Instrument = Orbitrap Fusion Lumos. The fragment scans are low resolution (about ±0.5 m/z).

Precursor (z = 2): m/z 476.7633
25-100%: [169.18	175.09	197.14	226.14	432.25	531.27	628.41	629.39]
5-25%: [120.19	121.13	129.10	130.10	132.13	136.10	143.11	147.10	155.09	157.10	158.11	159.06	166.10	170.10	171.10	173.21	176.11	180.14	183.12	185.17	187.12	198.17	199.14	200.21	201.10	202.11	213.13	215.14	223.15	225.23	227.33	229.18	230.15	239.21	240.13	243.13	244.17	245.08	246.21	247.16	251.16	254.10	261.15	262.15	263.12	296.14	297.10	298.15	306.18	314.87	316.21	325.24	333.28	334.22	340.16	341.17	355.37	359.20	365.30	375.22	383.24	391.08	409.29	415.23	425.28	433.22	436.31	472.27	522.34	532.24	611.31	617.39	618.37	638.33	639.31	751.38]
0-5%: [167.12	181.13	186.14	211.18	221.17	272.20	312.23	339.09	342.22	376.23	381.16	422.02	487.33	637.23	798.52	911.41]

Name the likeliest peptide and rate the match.
1) [-17.0265]-QAAAPVVSAR (prob. 99%)

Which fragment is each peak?
- 175.09: y1
- 246.21: y2
- 333.28: y3
- 432.25: y4
- 531.27: y5
- 628.41: y6
- 314.87: y6++
- 183.12: b2
- 254.10: b3
- 325.24: b4
- 157.10: y1-H2O
- 158.11: y1-NH3
- 229.18: y2-NH3
- 316.21: y3-NH3
- 415.23: y4-NH3
- 611.31: y6-NH3
- 166.10: b2-NH3
- 155.09: a2
- 226.14: a3
- 297.10: a4
- 433.22: y4 13C
- 532.24: y5 13C
- 629.39: y6 13C

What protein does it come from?
WD repeat-containing protein 7 (Wdr7, Q920I9), residues 949 to 958.

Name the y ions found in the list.
y1, y2, y3, y4, y5 and y6.